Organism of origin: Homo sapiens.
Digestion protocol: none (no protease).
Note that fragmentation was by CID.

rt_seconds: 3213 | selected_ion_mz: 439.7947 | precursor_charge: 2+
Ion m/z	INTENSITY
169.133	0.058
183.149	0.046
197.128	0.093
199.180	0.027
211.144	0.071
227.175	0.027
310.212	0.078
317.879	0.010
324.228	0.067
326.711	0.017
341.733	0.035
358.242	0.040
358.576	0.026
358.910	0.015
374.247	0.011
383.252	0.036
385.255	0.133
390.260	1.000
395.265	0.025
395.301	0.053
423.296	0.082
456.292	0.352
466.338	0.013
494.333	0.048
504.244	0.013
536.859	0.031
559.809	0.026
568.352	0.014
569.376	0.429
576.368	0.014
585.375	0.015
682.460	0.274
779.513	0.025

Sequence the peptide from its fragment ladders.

The precursor at m/z 439.7947, charge 2+, has a neutral mass of 877.575 Da.

y-ion series, C-terminus onward, starting at 19.018 (water plus a proton):
y(n) 385.255: +366.237 = a stretch of undetermined residues
y(n) 456.292: +71.037 = A
y(n) 569.376: +113.084 = L/I
y(n) 682.460: +113.084 = L/I
y(n) 779.513: +97.053 = P
Spacing between the final y ion and MH+: 99.07 = V

b series (read from the N-terminus; start 1.007, a proton):
b2 197.128: +196.121 = a gap consistent with P + V
b3 310.212: +113.084 = L/I
b4 423.296: +113.084 = L/I
b5 494.333: +71.037 = A
Last b ion to MH+ minus water: 366.24 = a stretch of undetermined residues

These steps get as far as VPLLA[366.237 Da], leaving the gaps open. L = Leu or Ile.

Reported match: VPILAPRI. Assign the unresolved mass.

366.237 = PRI (calculated 366.238)
The peptide's calculated mass is 877.575 Da.

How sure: 99%
Peak assignments: 169.133 (a2) | 183.149 (int(PI-CO)) | 197.128 (b2) | 199.180 (int(IL-CO)) | 211.144 (int(PI)) | 227.175 (int(IL)) | 310.212 (b3) | 324.228 (int(PIL)) | 341.733 (y6(2+)) | 374.247 (b7(2+)) | 385.255 (y3) | 390.260 (y7(2+)) | 395.265 (int(PILA)) | 395.301 (a4) | 423.296 (b4) | 456.292 (y4) | 466.338 (a5) | 494.333 (b5) | 569.376 (y5) | 682.460 (y6) | 779.513 (y7)